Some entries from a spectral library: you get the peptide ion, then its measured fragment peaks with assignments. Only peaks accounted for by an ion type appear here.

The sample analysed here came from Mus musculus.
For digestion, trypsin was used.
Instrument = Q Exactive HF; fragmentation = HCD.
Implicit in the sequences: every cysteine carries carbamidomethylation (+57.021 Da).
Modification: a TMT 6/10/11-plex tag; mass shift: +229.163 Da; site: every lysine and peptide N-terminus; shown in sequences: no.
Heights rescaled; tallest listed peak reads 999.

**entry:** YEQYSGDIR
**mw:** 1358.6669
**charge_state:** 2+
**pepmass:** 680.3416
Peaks
#1 136.076: 106 <immonium Y>
#2 158.092: 118 <y1-NH3>
#3 175.119: 522 <y1>
#4 230.170: 426 <tag ion>
#5 240.098: 31 <int. EQ-H2O>
#6 258.109: 26 <int. EQ>
#7 260.087: 48 <int. SGD>
#8 270.193: 12 <y2-H2O>
#9 271.176: 106 <y2-NH3>
#10 288.203: 999 <y2>
#11 365.238: 69 <a1>
#12 393.233: 72 <b1>
#13 421.171: 11 <int. EQY>
#14 494.281: 57 <a2>
#15 522.276: 141 <b2>
#16 547.284: 14 <y5>
#17 622.340: 58 <a3>
#18 650.336: 169 <b3>
#19 785.402: 35 <a4>
#20 813.397: 53 <b4>
#21 838.404: 14 <y7>
#22 900.432: 26 <b5>
#23 967.449: 12 <y8>
#24 1072.479: 120 <b7>
Estimated probability: 99%

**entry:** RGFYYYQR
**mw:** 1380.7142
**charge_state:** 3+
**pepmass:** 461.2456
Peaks
#1 120.081: 152 <immonium F>
#2 136.076: 999 <immonium Y>
#3 158.093: 89 <y1-NH3>
#4 175.119: 320 <y1>
#5 230.171: 217 <tag ion>
#6 286.151: 66 <y2-NH3>
#7 303.178: 44 <y2>
#8 377.217: 36 <b4++>
#9 426.266: 137 <b2-NH3>
#10 466.241: 130 <y3>
#11 573.335: 139 <b3-NH3>
#12 629.305: 93 <y4>
#13 725.430: 38 <a4>
#14 736.399: 35 <b4-NH3>
#15 753.424: 20 <b4>
#16 792.366: 41 <y5>
Estimated probability: 99%

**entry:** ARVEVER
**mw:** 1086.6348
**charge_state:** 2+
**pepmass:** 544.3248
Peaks
#1 157.108: 50 <y1-H2O>
#2 158.092: 168 <y1-NH3>
#3 175.119: 999 <y1>
#4 201.123: 47 <int. VE-CO>
#5 229.118: 85 <int. VE>
#6 230.170: 185 <tag ion>
#7 273.212: 40 <a1>
#8 287.135: 60 <y2-NH3>
#9 301.207: 64 <b1>
#10 304.161: 37 <y2>
#11 343.213: 70 <b4++>
#12 403.230: 148 <y3>
#13 440.282: 125 <b2-NH3>
#14 457.268: 41 <b6++>
#15 457.308: 56 <b2>
#16 532.273: 45 <y4>
#17 535.812: 299 <p-NH3++>
#18 539.350: 170 <b3-NH3>
#19 631.341: 104 <y5>
#20 657.425: 77 <a4>
#21 668.393: 381 <b4-NH3>
#22 685.420: 142 <b4>
#23 756.492: 36 <a5>
#24 767.462: 120 <b5-NH3>
#25 784.486: 32 <b5>
#26 885.536: 187 <a6>
#27 896.505: 46 <b6-NH3>
#28 913.531: 87 <b6>
Estimated probability: 99%